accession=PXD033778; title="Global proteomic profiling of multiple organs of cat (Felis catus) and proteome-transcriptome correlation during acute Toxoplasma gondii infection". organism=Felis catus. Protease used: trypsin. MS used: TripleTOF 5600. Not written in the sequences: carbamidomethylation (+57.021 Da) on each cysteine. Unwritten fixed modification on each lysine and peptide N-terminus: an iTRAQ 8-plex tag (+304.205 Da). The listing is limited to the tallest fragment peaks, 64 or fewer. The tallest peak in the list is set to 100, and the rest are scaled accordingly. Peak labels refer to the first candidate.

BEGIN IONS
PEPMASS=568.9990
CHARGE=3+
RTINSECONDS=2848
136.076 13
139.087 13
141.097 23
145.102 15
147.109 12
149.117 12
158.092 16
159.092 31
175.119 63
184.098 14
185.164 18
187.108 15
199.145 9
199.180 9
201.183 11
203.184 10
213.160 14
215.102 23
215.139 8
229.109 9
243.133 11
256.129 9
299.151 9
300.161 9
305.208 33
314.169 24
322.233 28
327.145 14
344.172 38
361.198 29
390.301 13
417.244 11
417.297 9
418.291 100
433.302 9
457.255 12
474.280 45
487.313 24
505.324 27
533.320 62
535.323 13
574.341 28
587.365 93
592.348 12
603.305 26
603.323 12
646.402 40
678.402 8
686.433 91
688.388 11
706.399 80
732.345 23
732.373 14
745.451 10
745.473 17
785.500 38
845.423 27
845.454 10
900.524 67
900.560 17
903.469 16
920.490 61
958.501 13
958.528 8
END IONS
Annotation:
y1	175.12
y2	361.20
y3	474.28
y4	587.37
y5	686.43
y6	785.50
y7	900.52
b1	418.29
b2	505.32
b3	592.35
b4	706.40
b6	920.49
y1-NH3	158.09
y2-NH3	344.17
y3-NH3	457.26
b2-H2O	487.31
b3-H2O	574.34
b4-H2O	688.39
b6-NH3	903.47
a1	390.30
a4	678.40
int VL-CO	185.16
int VD-CO	187.11
int VV	199.15
int VL	213.16
int VD	215.10
int VDV	314.17
W immonium	159.09
Peptide call: ISSNVDVVLLWR [firm, 99%]
Error: -7.3 ppm
Matched intensity: 63%
Cleavages seen: 11 of 11
Observed mass: 1703.975 Da
Residues the ladder does not order: none